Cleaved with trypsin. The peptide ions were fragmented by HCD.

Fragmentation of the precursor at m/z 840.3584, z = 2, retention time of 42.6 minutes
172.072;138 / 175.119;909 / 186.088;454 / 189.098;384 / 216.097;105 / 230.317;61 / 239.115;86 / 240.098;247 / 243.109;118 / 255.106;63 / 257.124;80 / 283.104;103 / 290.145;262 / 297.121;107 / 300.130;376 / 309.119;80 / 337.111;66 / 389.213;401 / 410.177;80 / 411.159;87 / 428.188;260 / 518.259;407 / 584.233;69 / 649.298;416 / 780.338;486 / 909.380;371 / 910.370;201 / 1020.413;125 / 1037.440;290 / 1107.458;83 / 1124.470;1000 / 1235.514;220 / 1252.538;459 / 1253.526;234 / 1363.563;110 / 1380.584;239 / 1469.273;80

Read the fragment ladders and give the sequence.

With a charge of 2+, the precursor at m/z 840.3584 amounts to 1678.702 Da as a neutral molecule.

We read the y series from the C-terminus, starting from water plus a proton (19.018):
y1 175.119: +156.101 = R
y2 290.145: +115.026 = D
y3 389.213: +99.068 = V
y4 518.259: +129.046 = E
y5 649.298: +131.039 = M
y6 780.338: +131.040 = M
y7 909.380: +129.042 = E
y8 1037.440: +128.060 = Q
y9 1124.470: +87.030 = S
y10 1252.538: +128.068 = Q
y11 1380.584: +128.046 = Q
MH+ exceeds the last y ion by 299.13, corresponding to an unread stretch

b series, read from the N-terminus, starting from a proton (1.007):
b ion 172.072: +171.065 = possibly G + N (order not shown)
b ion 300.130: +128.058 = Q
b ion 428.188: +128.058 = Q

These singly charged ions give only part of the sequence: [171.065 Da]QQQSQEMMEVDR.

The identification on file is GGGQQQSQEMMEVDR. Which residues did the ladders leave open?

The gap of 171.065 is GGG, calculated 171.064.
The peptide's calculated mass is 1678.704 Da.

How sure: 99%
Peak labels: b3 = 172.07, y1 = 175.12, GQ internal = 186.09, QS internal = 216.10, GGQ internal = 243.11, QQ internal = 257.12, b4-NH3 = 283.10, y2 = 290.15, b4 = 300.13, y3 = 389.21, b5-H2O = 410.18, b5-NH3 = 411.16, b5 = 428.19, y4 = 518.26, y5 = 649.30, y6 = 780.34, y7 = 909.38, y8-NH3 = 1020.41, y8 = 1037.44, y9 = 1124.47, y10-NH3 = 1235.51, y10 = 1252.54, y11-NH3 = 1363.56, y11 = 1380.58